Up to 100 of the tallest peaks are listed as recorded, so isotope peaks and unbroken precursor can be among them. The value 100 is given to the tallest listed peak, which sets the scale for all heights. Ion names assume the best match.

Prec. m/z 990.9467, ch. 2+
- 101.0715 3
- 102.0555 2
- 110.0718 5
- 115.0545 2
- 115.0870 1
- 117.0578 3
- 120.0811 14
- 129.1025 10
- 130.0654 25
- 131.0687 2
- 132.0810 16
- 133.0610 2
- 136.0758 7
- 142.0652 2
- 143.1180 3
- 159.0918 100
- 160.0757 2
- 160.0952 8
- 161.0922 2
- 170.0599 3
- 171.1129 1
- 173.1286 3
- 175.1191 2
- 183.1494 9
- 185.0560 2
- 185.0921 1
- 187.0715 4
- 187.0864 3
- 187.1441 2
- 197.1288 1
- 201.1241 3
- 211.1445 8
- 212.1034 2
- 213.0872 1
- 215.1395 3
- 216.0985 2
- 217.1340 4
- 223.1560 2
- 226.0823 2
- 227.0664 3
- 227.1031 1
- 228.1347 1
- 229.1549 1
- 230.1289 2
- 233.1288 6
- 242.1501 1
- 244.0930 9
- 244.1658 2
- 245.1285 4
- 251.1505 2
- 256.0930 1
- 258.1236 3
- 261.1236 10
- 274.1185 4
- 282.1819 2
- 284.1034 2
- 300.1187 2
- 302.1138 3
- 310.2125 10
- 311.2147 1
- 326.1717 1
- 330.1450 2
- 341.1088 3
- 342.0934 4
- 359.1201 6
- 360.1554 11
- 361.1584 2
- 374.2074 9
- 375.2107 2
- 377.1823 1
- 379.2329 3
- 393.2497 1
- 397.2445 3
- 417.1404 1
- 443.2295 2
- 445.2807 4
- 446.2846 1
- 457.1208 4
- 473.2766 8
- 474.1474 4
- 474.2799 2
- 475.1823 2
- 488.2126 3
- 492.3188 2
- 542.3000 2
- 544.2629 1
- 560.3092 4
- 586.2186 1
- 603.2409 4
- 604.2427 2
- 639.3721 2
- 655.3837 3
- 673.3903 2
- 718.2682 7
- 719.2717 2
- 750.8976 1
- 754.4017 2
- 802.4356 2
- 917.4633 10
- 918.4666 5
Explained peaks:
* 161.0922 = y2 +AA
* 261.1236 = b2 +YP
* 374.2074 = b3 +I
* 473.2766 = b4 +V
* 560.3092 = b5 +S
* 673.3903 = b6 +I
* 802.4356 = b7 +E
* 917.4633 = b8 +D
* 542.3000 = b5-H2O
* 655.3837 = b6-H2O
* 233.1288 = a2
* 445.2807 = a4
* 173.1286 = internal SI-CO
* 183.1494 = internal PI-CO
* 185.0921 = internal DP-CO
* 201.1241 = internal SI
* 211.1445 = internal PI
* 213.0872 = internal DP
* 216.0985 = internal DQ-CO
* 217.1340 = internal PF-CO
* 230.1289 = internal WA-CO
* 244.0930 = internal DQ
* 245.1285 = internal PF
* 258.1236 = internal WA
* 274.1185 = internal DW-CO
* 302.1138 = internal DW
* 310.2125 = internal PIV
* 359.1201 = internal DQD
* 360.1554 = internal DPF
* 397.2445 = internal PIVS
* 417.1404 = internal DDW
* 474.1474 = internal DQDD
* 475.1823 = internal DPFD
* 488.2126 = internal PFDQ
* 603.2409 = internal PFDQD
* 639.3721 = internal PIVSIE
* 718.2682 = internal PFDQDD
* 101.0715 = imm(Q)
* 102.0555 = imm(E)
* 120.0811 = imm(F)
* 136.0758 = imm(Y)
* 159.0918 = imm(W)
* 160.0952 = imm(W) M+1
* 311.2147 = internal PIV M+1
* 361.1584 = internal DPF M+1
* 375.2107 = b3 M+1
* 446.2846 = a4 M+1
* 474.2799 = b4 M+1
* 604.2427 = internal PFDQD M+1
* 719.2717 = internal PFDQDD M+1
* 918.4666 = b8 M+1
Top candidate: YPIVSIEDPFDQDDWAA
Confidence: very high, 99%
Other possibilities: nothing close
PTMs: none
Monoisotopic mass: 1979.8789 Da
Intensity explained: 69%
Bond coverage: 8 of 16
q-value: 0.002
Precursor neutral mass: 1979.879 Da
Termini: one end was not made by the enzyme
Order not fixed by the main ion series: Y1-P2, P9-W15

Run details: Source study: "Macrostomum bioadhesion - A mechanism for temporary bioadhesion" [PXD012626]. Sample from Macrostomum lignano. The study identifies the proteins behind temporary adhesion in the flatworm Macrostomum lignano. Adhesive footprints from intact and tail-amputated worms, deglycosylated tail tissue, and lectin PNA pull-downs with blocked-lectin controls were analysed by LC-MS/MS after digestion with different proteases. Proteolysis was carried out with trypsin. Spectra from Q Exactive, fragmentation method HCD.